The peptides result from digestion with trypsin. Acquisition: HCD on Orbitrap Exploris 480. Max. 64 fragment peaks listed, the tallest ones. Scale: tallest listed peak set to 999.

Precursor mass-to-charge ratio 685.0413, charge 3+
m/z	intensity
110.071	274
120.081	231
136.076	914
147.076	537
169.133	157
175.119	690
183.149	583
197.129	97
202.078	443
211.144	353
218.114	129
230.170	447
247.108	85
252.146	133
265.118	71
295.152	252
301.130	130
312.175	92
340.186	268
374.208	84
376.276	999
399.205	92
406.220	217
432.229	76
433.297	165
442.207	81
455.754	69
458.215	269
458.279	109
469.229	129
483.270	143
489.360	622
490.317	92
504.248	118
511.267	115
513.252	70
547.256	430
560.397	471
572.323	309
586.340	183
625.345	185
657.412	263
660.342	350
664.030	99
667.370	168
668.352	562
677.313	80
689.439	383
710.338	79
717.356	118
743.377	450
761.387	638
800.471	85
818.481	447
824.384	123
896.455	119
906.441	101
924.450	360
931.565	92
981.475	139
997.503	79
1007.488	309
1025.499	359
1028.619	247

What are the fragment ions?
376.276 y1 +K(+229.16) | 489.360 y2 +I | 560.397 y3 +A | 689.439 y4 +E | 818.481 y5 +E | 931.565 y6 +I | 1028.619 y7 +P | 432.229 b2 +(+229.16)-SN(+0.98) | 547.256 b3 +D | 660.342 b4 +L | 761.387 b5 +T | 924.450 b6 +Y | 1025.499 b7 +T | 800.471 y5-18 | 743.377 b5-18 | 906.441 b6-18 | 1007.488 b7-18 | 896.455 a6 | 997.503 a7 | 183.149 internal PI-28 | 211.144 internal PI | 247.108 internal TY-18 | 265.118 internal TY | 340.186 internal PIE | 469.229 internal PIEE | 136.076 imm Y | 230.170 cleaved tag

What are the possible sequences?
(+229.16)-SN(+0.98)DLTYTPIEEAIK(+229.16)
ID confidence: 0.98